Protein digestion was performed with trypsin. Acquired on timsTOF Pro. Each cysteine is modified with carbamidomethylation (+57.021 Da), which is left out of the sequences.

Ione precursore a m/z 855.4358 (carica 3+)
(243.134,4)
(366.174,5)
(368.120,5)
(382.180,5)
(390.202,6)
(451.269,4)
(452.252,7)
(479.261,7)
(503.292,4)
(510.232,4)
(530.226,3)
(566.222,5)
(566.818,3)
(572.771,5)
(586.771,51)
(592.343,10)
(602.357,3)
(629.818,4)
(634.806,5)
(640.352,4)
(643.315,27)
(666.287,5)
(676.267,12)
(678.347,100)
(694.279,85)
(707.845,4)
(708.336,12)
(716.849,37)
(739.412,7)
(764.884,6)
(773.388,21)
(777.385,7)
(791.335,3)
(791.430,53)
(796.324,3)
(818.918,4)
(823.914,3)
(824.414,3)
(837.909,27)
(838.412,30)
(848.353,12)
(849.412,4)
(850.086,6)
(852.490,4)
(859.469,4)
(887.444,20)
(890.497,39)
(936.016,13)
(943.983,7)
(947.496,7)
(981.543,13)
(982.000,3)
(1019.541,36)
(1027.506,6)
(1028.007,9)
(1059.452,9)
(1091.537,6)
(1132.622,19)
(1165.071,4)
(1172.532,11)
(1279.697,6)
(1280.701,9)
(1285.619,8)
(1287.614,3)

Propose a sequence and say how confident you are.
HDDPTQPGPNILFLEVLPEFASK
Chance of being right: 99%

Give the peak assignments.
243.13 -> internal-LE | 366.17 -> internal-PGPN | 368.12 -> b3 | 390.20 -> internal-FLE | 452.25 -> y4 | 479.26 -> internal-PGPNI | 530.23 -> b10²⁺ | 566.22 -> b5 | 566.82 -> y10²⁺ | 586.77 -> b11²⁺ | 592.34 -> internal-PGPNIL | 634.81 -> b12-NH3²⁺ | 640.35 -> y11²⁺ | 643.32 -> b12²⁺ | 666.29 -> a6 | 676.27 -> b6-H2O | 678.35 -> y6 | 694.28 -> b6 | 707.85 -> b13-H2O²⁺ | 708.34 -> b13-NH3²⁺ | 716.85 -> b13²⁺ | 764.88 -> b14-NH3²⁺ | 773.39 -> b14²⁺ | 791.34 -> b7 | 791.43 -> y7 | 837.91 -> b15²⁺ | 838.41 -> b15²⁺ isotope | 848.35 -> b8 | 887.44 -> b16²⁺ | 890.50 -> y8 | 936.02 -> y17²⁺ | 943.98 -> b17²⁺ | 1019.54 -> y9 | 1059.45 -> b10 | 1132.62 -> y10 | 1172.53 -> b11 | 1279.70 -> y11 | 1280.70 -> y11 isotope | 1285.62 -> b12

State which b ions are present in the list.
b3, b5, b6, b7, b8, b10, b11, b12, b13, b14, b15, b16 and b17.